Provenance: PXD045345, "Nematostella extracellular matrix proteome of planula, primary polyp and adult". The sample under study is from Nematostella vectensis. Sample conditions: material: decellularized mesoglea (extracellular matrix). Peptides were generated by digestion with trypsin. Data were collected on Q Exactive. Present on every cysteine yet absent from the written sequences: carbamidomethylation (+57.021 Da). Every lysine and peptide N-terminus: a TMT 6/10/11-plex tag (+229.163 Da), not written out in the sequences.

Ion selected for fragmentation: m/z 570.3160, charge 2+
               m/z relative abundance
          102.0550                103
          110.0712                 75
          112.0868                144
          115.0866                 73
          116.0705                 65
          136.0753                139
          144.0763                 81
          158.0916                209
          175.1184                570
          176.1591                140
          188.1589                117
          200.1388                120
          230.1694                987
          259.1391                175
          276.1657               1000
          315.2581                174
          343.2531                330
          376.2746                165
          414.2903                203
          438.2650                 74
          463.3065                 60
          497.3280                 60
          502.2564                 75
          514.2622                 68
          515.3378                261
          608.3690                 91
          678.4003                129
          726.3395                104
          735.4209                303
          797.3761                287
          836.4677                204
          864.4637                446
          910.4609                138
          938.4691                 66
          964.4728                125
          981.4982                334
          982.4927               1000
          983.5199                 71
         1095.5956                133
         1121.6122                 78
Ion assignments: 175.1184 y1+, 276.1657 y2+, 726.3395 y6+, 797.3761 y7+, 343.2531 b1+, 414.2903 b2+, 515.3378 b3+, 678.4003 b4+, 735.4209 b5+, 864.4637 b6+, 158.0916 y1-NH3+, 259.1391 y2-NH3+, 497.3280 b3-H2O+, 315.2581 a1+, 836.4677 a6+, 102.0550 imm(E), 112.0868 imm(R-NH3), 136.0753 imm(Y), 230.1694 cleaved tag
What it could be:
1. LATYGETR (99%)
Mods: only the fixed ones | Elemental formula: C47[13C]4H83N12[15N]O16 | Error: -0.9 ppm | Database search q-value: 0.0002 | Observed mass: 1138.617 Da